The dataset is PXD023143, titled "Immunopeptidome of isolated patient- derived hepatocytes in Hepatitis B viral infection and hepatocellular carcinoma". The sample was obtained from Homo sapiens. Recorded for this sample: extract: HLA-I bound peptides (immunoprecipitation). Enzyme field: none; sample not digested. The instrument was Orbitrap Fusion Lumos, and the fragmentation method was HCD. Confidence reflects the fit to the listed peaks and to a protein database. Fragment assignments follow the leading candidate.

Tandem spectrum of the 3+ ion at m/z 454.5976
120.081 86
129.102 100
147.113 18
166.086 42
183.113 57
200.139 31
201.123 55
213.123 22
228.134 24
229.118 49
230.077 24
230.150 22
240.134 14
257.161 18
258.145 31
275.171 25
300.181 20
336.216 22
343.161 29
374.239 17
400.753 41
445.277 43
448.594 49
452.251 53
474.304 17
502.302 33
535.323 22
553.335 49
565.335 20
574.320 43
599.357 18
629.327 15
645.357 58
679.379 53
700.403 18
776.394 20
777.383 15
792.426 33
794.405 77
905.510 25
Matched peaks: 147.113 [y1 +K] | 275.171 [y2 +Q] | 374.239 [y3 +V] | 445.277 [y4 +A] | 574.320 [y5 +E] | 645.357 [y6 +A] | 792.426 [y7 +F] | 905.510 [y8 +L] | 228.134 [b2 +QV] | 129.102 [y1-H2O] | 257.161 [y2-H2O] | 258.145 [y2-NH3] | 553.335 [b5-NH3] | 700.403 [b6-NH3] | 200.139 [a2] | 448.594 [prec-H2O 3+] | 120.081 [F immonium]
Top hit: QVTKLFAEAVQK (99%)
Modifications: none
Theoretical neutral mass: 1360.7715 Da
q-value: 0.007
Species: Homo sapiens
Measured neutral mass: 1360.771 Da